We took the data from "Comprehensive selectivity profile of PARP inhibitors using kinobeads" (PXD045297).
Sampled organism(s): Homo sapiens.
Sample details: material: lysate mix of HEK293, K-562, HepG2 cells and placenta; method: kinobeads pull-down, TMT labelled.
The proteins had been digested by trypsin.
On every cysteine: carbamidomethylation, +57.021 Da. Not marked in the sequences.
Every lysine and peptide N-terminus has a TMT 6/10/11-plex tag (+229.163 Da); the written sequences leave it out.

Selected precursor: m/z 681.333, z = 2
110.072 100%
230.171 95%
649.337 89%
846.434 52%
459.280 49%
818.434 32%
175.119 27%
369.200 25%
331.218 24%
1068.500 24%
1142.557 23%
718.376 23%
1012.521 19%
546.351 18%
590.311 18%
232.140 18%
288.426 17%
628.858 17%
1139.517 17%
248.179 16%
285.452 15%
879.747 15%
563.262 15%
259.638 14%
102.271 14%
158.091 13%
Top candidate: TQMQQM[+15.9949]HGR
Conf.: 0.99
Modifications: oxidation on M6
Chemical formula: C51[13C]4H93N18[15N]O17S2
Share of listed intensity explained: 68%
Residues whose order the peaks leave open: none
Explained peaks: 110.072 imm H | 158.091 y1-NH3 | 175.119 y1 | 230.171 whole tag | 232.140 y2 | 331.218 b1 | 369.200 y3 | 459.280 b2 | 590.311 b3 | 649.337 precursor-CH4SO²⁺ | 718.376 b4 | 846.434 b5